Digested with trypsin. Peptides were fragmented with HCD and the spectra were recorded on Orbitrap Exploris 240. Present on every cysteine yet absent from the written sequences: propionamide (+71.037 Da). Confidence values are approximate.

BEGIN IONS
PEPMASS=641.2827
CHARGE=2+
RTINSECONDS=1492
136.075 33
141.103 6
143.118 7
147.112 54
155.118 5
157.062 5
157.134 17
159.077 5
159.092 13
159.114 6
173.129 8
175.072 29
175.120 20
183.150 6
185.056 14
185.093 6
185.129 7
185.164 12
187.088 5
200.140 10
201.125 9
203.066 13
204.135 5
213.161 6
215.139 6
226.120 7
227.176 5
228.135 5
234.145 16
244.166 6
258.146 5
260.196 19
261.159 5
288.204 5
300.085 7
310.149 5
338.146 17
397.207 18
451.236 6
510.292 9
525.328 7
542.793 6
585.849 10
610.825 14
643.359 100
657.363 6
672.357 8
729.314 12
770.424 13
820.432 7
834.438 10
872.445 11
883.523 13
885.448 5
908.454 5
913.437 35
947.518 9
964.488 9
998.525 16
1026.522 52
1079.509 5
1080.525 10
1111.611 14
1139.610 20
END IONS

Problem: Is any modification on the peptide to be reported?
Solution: No, none.

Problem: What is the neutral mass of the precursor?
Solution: 1280.551 Da, calculated as (m/z − 1.00728) × 2.

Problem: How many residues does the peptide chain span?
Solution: Residues: 11.

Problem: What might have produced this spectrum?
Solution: DSDGSYFLYSK 0.95; or DSDGSYFIYSK 0.05

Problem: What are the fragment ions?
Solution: immonium Y at 136.08, y1 at 147.11, a2 at 175.07, b2-H2O at 185.06, b2 at 203.07, y2 at 234.15, b3-H2O at 300.09, y3 at 397.21, y4 at 510.29, y5 at 657.36, y6 at 820.43, y8 at 964.49, y9 at 1079.51

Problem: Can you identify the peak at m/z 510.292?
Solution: You are looking at y4 at m/z 510.292, which corresponds to the last 4 residues (LYSK), charge 1+.

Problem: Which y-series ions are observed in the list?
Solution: y1, y2, y3, y4, y5, y6, y8 and y9.

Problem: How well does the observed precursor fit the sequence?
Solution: The mass error is -4.1 ppm, as the calculated m/z is 641.2853.